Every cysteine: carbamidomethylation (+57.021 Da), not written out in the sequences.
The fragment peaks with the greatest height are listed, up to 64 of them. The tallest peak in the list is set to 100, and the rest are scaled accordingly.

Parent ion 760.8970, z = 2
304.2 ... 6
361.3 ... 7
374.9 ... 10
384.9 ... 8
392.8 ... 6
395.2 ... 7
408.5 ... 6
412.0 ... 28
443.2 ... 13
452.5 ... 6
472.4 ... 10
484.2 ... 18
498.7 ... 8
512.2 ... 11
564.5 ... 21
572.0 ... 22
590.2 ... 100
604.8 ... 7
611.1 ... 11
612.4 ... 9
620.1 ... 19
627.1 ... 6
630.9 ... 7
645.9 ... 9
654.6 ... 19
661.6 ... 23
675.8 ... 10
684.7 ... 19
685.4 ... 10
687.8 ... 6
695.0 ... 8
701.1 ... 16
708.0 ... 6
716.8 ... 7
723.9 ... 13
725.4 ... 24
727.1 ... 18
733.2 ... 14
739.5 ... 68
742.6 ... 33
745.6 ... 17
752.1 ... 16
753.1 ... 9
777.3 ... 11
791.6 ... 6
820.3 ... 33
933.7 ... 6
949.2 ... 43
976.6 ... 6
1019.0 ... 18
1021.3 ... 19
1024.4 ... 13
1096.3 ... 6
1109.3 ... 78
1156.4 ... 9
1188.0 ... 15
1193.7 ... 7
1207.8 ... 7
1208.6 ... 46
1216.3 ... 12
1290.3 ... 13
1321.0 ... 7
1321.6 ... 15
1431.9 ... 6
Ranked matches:
1. AQIVCEPSLSAFAK - 0.99
Modifications: only the fixed ones | Formula: C67H109N17O21S | Monoisotopic mass: 1519.7705 Da | Error: +5.9 ppm | Share of listed intensity explained: 31% | Cleavages seen: 7 of 13 | Species: Trichococcus patagoniensis | Precursor neutral mass: 1519.779 Da
Interpreted peaks: 395.2 is b4-NH3, 412.0 is b4, 572.0 is b5, 604.8 is y11++, 701.1 is b6, 725.4 is y13++, 820.3 is y8, 949.2 is y9, 1109.3 is y10, 1156.4 is b11, 1208.6 is y11, 1321.6 is y12

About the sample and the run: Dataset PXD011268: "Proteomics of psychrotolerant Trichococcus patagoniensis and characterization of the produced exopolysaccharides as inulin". Biological source: Trichococcus patagoniensis. Sample conditions: strain: DSM 18806T; material: cells; treatment: growth at 30 °C; extract: French press lysate, in-gel tryptic digest; fraction: gel slice d. Proteins were proteolysed with trypsin. Fragmentation was carried out by CID, with LTQ Orbitrap as the instrument. Fragment m/z values are accurate only to about 0.5.